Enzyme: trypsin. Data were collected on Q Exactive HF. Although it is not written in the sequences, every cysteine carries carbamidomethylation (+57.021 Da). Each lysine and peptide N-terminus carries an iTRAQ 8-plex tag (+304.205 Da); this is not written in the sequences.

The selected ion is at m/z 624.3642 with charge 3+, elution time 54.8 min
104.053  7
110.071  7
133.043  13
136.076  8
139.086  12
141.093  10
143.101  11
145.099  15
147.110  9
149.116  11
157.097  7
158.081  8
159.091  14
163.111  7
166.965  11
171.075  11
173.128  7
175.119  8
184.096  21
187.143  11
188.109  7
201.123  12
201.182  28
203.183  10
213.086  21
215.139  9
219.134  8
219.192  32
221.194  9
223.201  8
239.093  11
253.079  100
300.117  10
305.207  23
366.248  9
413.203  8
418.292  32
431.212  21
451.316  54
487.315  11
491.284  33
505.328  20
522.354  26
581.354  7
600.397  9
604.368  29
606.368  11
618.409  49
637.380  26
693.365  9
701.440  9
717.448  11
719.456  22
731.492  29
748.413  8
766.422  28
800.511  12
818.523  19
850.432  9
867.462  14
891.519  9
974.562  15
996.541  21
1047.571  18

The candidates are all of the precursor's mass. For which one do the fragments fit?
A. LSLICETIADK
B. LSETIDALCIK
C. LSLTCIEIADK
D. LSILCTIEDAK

The answer is D. The number of matched b and y ions is 7 for A, 3 for B, 6 for C and 9 for D.

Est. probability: 0.99
Peak identities:
133.043: imm. C(cam)
418.292: b1
451.316: y1
487.315: b2-H2O
505.328: b2
522.354: y2
600.397: b3-H2O
618.409: b3
637.380: y3
731.492: b4
748.413: y4-H2O
766.422: y4
891.519: b5
974.562: b6-H2O